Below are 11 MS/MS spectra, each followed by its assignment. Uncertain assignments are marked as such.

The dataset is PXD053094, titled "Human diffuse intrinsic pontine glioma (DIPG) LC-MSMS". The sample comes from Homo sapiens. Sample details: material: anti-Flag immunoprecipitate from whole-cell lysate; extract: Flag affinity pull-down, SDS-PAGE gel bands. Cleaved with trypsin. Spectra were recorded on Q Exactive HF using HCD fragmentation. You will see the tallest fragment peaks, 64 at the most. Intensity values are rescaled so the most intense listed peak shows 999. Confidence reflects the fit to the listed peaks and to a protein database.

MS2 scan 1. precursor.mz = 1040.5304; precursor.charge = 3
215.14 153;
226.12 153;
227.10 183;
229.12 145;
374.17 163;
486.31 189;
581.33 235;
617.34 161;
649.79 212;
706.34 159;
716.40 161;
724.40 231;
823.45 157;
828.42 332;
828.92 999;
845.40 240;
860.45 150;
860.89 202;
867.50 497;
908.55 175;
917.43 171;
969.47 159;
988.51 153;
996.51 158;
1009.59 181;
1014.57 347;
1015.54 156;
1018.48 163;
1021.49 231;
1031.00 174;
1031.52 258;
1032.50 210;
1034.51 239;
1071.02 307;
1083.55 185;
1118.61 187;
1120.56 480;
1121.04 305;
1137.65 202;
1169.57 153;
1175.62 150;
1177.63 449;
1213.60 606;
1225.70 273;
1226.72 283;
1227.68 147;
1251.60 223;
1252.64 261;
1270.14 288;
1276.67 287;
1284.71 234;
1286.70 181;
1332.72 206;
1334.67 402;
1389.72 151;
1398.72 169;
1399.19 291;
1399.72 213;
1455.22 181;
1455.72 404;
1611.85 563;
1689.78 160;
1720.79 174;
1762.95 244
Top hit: LPLQELWVVFDDSGVFDQTALAIEHVR and a sodium ion in place of a proton (+21.982 Da), position not fixed by the fragments (prob. 90%)
Fragment annotation: y6 (724.40), y8 (908.55), y9 (1009.59), y10 (1137.65), y11 (1252.64), y12 (1399.72), y18^2+ (1021.49), y19^2+ (1071.02), y20^2+ (1120.56), y21^2+ (1213.60), y22^2+ (1270.14), y23^2+ (1334.67), y25^2+ (1455.22), b5 (581.33), b10 (1225.70), y25^2+ isotope (1455.72)

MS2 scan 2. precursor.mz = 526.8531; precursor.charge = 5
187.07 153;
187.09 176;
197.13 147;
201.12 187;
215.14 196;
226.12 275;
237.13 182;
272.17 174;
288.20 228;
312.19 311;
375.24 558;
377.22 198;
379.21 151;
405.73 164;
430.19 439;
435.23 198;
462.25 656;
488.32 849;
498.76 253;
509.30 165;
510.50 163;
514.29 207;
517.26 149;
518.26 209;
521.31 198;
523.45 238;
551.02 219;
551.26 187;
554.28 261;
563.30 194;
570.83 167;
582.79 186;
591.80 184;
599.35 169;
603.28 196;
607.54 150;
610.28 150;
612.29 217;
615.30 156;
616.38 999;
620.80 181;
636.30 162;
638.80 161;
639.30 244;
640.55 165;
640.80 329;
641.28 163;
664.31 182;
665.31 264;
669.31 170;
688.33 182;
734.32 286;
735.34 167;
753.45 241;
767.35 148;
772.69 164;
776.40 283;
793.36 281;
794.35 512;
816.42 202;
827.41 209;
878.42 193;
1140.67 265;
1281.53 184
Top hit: ADKDYH(cam)FKVDNDENEHQLSLR (prob. 35%) / (cam)-ADKDYHFKVDNDENEHQLSLR (prob. 15%) / ADKDYHFK(cam)VDNDENEHQLSLR (prob. 10%) / ADK(cam)DYHFKVDNDENEHQLSLR (prob. 5%) / something else (prob. 35%)
Localization is not certain.
Fragment annotation (top candidate): y2 (288.20), y3 (375.24), y4 (488.32), y5 (616.38), y6 (753.45), y6^2+ (377.22), y8^2+ (498.76), y9^2+ (563.30), y10^2+ (620.80), y12^2+ (735.34), y15^3+ (615.30), y18^3+ (772.69), b2 (187.07), b4 (430.19), b10^2+ (638.80), y5-NH3 (599.35), y9-H2O^2+ (554.28), y10-NH3^2+ (612.29), y11-NH3^2+ (669.31), prec-NH3^5+ (523.45)

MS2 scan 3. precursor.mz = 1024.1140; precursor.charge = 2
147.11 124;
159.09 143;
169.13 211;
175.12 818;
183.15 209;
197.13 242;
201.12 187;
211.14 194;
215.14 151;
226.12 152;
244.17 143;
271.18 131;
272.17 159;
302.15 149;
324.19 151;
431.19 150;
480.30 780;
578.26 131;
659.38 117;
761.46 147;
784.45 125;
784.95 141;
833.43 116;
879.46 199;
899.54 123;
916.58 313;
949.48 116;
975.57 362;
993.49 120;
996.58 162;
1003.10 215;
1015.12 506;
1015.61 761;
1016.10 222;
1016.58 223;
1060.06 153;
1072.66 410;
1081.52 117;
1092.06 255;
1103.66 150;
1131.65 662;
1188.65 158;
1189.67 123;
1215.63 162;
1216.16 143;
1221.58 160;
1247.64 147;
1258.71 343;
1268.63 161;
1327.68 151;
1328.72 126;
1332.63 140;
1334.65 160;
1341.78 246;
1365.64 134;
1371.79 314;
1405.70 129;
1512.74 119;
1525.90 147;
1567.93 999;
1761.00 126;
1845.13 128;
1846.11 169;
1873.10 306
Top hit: ID(-h2o)LRPVLGEGVPILASFLR (prob. 85%) / something else (prob. 15%)
Calculated mass: 2046.1990 Da
Residues whose order the peaks leave open: I1-L3, P5-V6, G8-E9, P12-I13, L14-A15, S16-L18
Fragment annotation: y1 (175.12), y8 (916.58), y9 (1015.61), y10 (1072.66), y12 (1258.71), y13 (1371.79), y15 (1567.93), y15^2+ (784.45), b3 (324.19), b4 (480.30), b9 (975.57), b11 (1131.65), b13 (1341.78), b15 (1525.90), b18 (1873.10), y2-NH3 (271.18), y8-NH3 (899.54), b6-NH3 (659.38), a11 (1103.66), int(PV-CO) (169.13), int(PI-CO) (183.15), int(PV) (197.13), int(PI) (211.14), y15^2+ isotope (784.95)

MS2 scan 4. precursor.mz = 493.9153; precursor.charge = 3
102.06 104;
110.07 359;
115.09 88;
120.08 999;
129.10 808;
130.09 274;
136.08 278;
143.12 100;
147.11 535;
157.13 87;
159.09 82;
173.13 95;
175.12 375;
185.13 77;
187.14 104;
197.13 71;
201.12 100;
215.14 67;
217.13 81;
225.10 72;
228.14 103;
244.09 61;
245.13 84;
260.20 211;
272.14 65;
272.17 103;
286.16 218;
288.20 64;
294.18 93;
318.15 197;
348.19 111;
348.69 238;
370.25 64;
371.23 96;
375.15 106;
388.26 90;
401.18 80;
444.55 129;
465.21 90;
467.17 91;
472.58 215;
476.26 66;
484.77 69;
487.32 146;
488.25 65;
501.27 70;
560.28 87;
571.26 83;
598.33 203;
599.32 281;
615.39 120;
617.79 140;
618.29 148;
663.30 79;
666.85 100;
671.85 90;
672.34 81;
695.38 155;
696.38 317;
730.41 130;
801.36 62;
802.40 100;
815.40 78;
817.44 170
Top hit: M(ox)M(diox)RPVSDQVQIK (prob. 85%) / something else (prob. 15%)
Calculated mass: 1478.7221 Da
Residues whose order the peaks leave open: M2-R3, P4-V5
Fragment annotation: y1 (147.11), y2 (260.20), y3 (388.26), y4 (487.32), y5 (615.39), y6 (730.41), y7 (817.44), y11^2+ (666.85), b3 (467.17), b5 (663.30), y1-H2O (129.10), y1-NH3 (130.09), y3-H2O (370.25), y3-NH3 (371.23), b7-CH4SO (801.36), prec-CH4SO^3+ (472.58), prec-NH3^3+ (488.25)

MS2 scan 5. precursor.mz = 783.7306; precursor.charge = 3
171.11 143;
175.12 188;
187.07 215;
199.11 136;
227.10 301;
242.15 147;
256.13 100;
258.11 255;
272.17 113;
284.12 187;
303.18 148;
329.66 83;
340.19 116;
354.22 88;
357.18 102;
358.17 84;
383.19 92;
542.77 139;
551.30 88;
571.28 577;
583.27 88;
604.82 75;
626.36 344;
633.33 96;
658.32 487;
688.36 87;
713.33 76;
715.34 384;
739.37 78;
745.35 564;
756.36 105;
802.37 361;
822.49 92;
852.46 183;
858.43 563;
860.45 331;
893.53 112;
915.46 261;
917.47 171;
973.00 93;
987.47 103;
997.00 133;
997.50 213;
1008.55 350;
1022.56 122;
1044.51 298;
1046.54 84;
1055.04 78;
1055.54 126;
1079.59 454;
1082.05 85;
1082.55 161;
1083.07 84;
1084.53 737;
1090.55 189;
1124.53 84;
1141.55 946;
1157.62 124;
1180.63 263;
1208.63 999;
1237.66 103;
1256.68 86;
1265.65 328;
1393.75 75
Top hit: GEAVLRPGLDAEPE(cam)LSPEEQR (prob. 30%) / GEAVLRPGLDAEPELSPEE(cam)QR (prob. 20%) / GEAVLRPGLDAEPELSPE(cam)EQR (prob. 20%) / something else (prob. 30%)
Localization is not certain.
Fragment annotation (top candidate): y1 (175.12), y2 (303.18), y5 (658.32), y5^2+ (329.66), y6 (745.35), y7 (858.43), y8 (1044.51), y9 (1141.55), y9^2+ (571.28), y17^2+ (997.00), y18^2+ (1046.54), b2 (187.07), b3 (258.11), b4 (357.18), b6 (626.36), b10 (1008.55), b11 (1079.59), b12 (1208.63), b12^2+ (604.82), y9-NH3 (1124.53), a12 (1180.63), int(AV) (171.11), int(EP-CO) (199.11), int(EP) (227.10), int(PE(cam)-CO) (256.13), int(PE(cam)) (284.12), int(PGLD) (383.19), int(PGLDAE) (583.27), y17^2+ isotope (997.50)

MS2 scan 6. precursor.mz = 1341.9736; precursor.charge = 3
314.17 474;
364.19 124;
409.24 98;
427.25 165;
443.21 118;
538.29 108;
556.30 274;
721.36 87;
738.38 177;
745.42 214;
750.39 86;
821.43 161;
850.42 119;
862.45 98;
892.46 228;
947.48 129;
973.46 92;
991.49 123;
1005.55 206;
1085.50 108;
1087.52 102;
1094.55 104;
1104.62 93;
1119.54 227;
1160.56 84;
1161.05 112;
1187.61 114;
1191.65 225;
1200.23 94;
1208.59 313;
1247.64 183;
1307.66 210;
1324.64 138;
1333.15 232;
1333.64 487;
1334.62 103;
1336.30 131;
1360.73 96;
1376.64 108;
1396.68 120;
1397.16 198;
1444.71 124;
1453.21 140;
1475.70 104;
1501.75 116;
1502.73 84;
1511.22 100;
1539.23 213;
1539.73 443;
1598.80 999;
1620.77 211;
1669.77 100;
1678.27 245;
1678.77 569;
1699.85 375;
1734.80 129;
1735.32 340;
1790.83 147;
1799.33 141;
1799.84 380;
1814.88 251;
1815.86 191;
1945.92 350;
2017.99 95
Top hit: EALIEIDYGDLC(cam)ED(me)LKDAQAEEEIKQEMNTLQQK (prob. 15%) / EALIEIDYGDLC(cam)E(me)DLKDAQAEEEIKQEMNTLQQK (prob. 15%) / something else (prob. 70%)
Localization is not certain.
Fragment annotation (top candidate): y7 (862.45), y8 (991.49), y9 (1119.54), y10 (1247.64), y11 (1360.73), y17 (2017.99), y20^2+ (1187.61), y23^2+ (1396.68), y26^2+ (1539.23), y27^2+ (1620.77), y28^2+ (1678.27), y29^2+ (1734.80), y30^2+ (1799.33), b3 (314.17), b4 (427.25), b5 (556.30), b8 (947.48), b25^2+ (1453.21), y8-H2O (973.46), y22-H2O^2+ (1307.66), y24-NH3^2+ (1444.71), y28-NH3^2+ (1669.77), y30-NH3^2+ (1790.83), b4-H2O (409.24), b5-H2O (538.29), prec-NH3^3+ (1336.30), y26^2+ isotope (1539.73), y28^2+ isotope (1678.77), y29^2+ isotope (1735.32), y30^2+ isotope (1799.84)

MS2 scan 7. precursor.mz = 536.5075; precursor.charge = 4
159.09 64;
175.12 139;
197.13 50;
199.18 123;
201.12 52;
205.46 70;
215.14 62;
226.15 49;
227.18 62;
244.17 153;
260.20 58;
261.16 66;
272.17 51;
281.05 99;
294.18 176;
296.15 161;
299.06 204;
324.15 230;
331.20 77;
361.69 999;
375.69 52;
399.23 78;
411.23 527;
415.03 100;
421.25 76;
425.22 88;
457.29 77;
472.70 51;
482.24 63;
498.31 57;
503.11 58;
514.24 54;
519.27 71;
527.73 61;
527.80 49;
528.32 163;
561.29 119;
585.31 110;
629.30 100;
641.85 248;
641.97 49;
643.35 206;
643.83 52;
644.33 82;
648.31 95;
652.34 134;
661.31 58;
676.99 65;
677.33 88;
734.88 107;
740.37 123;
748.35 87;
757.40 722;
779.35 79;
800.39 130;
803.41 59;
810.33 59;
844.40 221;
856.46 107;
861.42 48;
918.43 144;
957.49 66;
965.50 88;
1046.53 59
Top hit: GGSGSH(cam)NWGTVKDELTESPK (prob. 20%) / (cam)-GGSGSHNWGTVKDELTESPK (prob. 15%) / something else (prob. 65%)
Localization is not certain.
Fragment annotation (top candidate): y2 (244.17), y3 (331.20), y5 (561.29), y7 (803.41), y8 (918.43), y9 (1046.53), y12^2+ (652.34), y18^3+ (676.99), y2-H2O (226.15), y12-NH3^2+ (643.83), imm. W (159.09), y12-NH3^2+ isotope (644.33), y18^3+ isotope (677.33)

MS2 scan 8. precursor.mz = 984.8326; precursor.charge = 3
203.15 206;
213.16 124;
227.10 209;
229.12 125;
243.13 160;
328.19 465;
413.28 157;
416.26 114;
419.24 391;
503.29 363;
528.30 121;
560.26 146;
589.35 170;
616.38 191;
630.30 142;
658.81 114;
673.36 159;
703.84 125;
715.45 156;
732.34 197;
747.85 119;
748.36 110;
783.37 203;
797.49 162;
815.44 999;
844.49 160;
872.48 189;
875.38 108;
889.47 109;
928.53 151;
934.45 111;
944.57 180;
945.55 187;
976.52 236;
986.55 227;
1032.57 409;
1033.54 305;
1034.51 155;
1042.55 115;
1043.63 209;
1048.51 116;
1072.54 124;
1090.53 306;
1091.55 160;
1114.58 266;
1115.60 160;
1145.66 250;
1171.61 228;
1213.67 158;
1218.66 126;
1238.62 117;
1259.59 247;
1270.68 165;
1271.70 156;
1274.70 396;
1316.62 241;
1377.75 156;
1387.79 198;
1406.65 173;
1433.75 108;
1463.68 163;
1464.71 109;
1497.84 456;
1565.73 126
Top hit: VPYPVFESNPEFLYVE(cam)GLPEGIPFR (prob. 20%) / VPYPVFE(cam)SNPEFLYVEGLPEGIPFR (prob. 5%) / something else (prob. 75%)
Localization is not certain.
Fragment annotation (top candidate): y3 (419.24), y5 (589.35), y7 (815.44), y8 (928.53), y10 (1171.61), y11 (1270.68), y12 (1433.75), b11 (1259.59), b12 (1406.65)

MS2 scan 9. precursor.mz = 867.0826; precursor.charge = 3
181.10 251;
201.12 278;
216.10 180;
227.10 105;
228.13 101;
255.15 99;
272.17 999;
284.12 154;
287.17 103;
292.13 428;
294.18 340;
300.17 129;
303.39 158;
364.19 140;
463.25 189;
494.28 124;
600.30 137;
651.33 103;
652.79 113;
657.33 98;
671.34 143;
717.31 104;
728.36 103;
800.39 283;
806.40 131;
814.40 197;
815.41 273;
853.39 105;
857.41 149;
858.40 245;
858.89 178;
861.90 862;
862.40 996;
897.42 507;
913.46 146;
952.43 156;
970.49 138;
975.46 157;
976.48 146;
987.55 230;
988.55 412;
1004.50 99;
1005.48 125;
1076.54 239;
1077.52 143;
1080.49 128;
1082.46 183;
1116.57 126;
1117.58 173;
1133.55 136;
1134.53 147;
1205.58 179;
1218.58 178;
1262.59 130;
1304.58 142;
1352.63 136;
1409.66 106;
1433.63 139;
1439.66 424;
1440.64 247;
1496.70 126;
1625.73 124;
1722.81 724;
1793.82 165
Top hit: SLYQSAGVAPESFEYIEAH(cam)GTGTK (prob. 60%) / SLYQSAGVAPESFEYIE(cam)AHGTGTK (prob. 5%) / something else (prob. 35%)
Localization is not certain.
Fragment annotation (top candidate): y5 (463.25), y6 (657.33), y7 (728.36), y8 (857.41), y9 (970.49), y10 (1133.55), y11 (1262.59), y12 (1409.66), y13 (1496.70), y14 (1625.73), y15 (1722.81), y15^2+ (861.90), y16 (1793.82), y16^2+ (897.42), y18^2+ (975.46), b2 (201.12), b3 (364.19), b8 (806.40), y3-H2O (287.17), y15-NH3^2+ (853.39), int(SAG) (216.10), int(AGV) (228.13), y15^2+ isotope (862.40)

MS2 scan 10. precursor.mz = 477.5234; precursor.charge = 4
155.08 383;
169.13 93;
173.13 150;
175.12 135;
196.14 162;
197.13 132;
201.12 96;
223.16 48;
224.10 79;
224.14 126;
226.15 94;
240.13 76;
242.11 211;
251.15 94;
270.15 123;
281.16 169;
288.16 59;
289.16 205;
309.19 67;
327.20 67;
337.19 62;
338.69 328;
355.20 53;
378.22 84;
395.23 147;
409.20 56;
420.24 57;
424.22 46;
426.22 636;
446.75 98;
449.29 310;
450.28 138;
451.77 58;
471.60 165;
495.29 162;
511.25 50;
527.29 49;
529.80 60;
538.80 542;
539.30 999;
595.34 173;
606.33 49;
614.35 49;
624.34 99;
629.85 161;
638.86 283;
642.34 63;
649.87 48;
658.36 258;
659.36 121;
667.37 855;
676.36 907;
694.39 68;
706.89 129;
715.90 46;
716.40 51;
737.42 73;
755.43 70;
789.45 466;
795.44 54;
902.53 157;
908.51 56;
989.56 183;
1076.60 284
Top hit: QIGPVPGS(-h2o)LSSLLHLHNR (prob. 70%) / something else (prob. 30%)
Fragment annotation: y1 (175.12), y2 (289.16), y3 (426.22), y4 (539.30), y5 (676.36), y5^2+ (338.69), y6 (789.45), y6^2+ (395.23), y7 (902.53), y7^2+ (451.77), y8 (989.56), y9 (1076.60), y9^2+ (538.80), y10^2+ (595.34), y11^2+ (629.85), y11^3+ (420.24), y12^2+ (658.36), y13^2+ (706.89), y13^3+ (471.60), b5 (495.29), y3-NH3 (409.20), y9-H2O^2+ (529.80), b2-H2O (224.14), b3-H2O (281.16), b4-H2O (378.22), int(GP) (155.08), int(PV-CO) (169.13), int(LS-CO) (173.13), int(PV) (197.13), int(LS) (201.12), int(LH-CO) (223.16), int(PGS(-h2o)) (224.10), int(GS(-h2o)L) (240.13), int(LH) (251.15), int(S(-h2o)LS) (270.15), int(LSS) (288.16), int(PGS(-h2o)L) (337.19), int(PGS(-h2o)LS) (424.22), int(PGS(-h2o)LSS) (511.25)

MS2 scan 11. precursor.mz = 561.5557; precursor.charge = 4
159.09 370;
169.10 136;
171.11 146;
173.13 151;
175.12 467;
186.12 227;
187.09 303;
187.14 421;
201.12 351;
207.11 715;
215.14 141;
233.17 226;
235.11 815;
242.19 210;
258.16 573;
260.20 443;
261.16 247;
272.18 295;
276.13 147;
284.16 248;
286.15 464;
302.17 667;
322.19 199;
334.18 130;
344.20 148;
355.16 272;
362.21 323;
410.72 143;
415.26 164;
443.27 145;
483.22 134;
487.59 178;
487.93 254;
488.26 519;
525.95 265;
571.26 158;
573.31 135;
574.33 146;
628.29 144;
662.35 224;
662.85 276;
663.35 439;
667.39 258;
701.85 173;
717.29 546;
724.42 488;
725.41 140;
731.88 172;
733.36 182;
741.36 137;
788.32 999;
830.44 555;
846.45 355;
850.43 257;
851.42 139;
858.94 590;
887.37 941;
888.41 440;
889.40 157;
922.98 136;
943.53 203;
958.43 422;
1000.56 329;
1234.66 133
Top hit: VWIKPGAEQSFLYGNH(cam)VLK (prob. 65%) / something else (prob. 35%)
Fragment annotation: y2 (260.20), y5 (667.39), y6 (724.42), y8 (1000.56), y9^2+ (574.33), y10 (1234.66), y15^2+ (858.94), y16^2+ (922.98), b2 (286.15), y2-H2O (242.19), y15-NH3^2+ (850.43), a2 (258.16), int(LYG) (334.18), int(PGAE) (355.16), int(PGAEQ) (483.22), imm. W (159.09)